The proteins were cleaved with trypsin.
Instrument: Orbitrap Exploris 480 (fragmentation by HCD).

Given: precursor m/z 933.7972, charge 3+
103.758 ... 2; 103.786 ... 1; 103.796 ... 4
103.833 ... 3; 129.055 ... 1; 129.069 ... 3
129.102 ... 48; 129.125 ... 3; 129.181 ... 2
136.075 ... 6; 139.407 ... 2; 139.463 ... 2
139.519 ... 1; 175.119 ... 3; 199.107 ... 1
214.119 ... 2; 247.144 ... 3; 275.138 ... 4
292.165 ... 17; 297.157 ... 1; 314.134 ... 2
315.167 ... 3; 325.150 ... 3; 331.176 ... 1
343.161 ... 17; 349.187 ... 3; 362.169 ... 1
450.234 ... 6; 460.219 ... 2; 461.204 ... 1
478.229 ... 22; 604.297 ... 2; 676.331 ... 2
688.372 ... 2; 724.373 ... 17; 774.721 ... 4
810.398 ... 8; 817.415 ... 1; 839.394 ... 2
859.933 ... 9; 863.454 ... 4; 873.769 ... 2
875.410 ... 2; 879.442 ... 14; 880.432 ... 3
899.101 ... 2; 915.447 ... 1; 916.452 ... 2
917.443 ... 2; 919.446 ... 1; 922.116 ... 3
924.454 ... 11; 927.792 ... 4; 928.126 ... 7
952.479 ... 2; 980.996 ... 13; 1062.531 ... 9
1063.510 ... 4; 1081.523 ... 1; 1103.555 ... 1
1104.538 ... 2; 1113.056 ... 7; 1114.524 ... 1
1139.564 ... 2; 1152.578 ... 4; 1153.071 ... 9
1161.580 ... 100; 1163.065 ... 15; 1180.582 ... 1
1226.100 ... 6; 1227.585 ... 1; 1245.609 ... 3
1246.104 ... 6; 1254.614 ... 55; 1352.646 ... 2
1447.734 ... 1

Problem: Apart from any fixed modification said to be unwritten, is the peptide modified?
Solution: No modifications to list.

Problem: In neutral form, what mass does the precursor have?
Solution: Take the m/z, subtract 1.00728, multiply what remains by 3, and you get 2798.370 Da.

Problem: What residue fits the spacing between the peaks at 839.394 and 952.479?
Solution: Gap: 113.085 | Match: leucine or isoleucine (L/I) | Residue mass: 113.084

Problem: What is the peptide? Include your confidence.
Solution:
1. YKGEPTYLEVGDNNVFRENATINR, probability 99%

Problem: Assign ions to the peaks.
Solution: 136.08 [Y immonium], 175.12 [y1], 199.11 [int(PT)], 214.12 [int(NV)], 247.14 [int(VF)], 275.14 [b2-NH3], 292.17 [b2], 297.16 [int(KGE-H2O)], 315.17 [int(KGE)], 331.18 [b3-H2O], 349.19 [b3], 362.17 [int(PTY)], 450.23 [a4], 460.22 [b4-H2O], 461.20 [b4-NH3], 478.23 [b4], 604.30 [int(PTYLE)], 676.33 [b6], 688.37 [y6], 724.37 [y12^2], 810.40 [y14^2], 817.42 [y7], 839.39 [b7], 859.93 [y15^2], 879.44 [y23^3], 915.45 [y16-H2O^2], 924.45 [y16^2], 927.79 [precursor-H2O^3], 928.13 [precursor-NH3^3], 952.48 [b8], 981.00 [y17^2], 1062.53 [y18^2], 1063.51 [b9-H2O], 1081.52 [b9], 1103.56 [y9-NH3], 1113.06 [y19^2], 1152.58 [y20-H2O^2], 1153.07 [y20-NH3^2], 1161.58 [y20^2], 1180.58 [b10], 1226.10 [y21^2], 1245.61 [y22-H2O^2], 1246.10 [y22-NH3^2], 1254.61 [y22^2], 1352.65 [b12], 1447.73 [y12]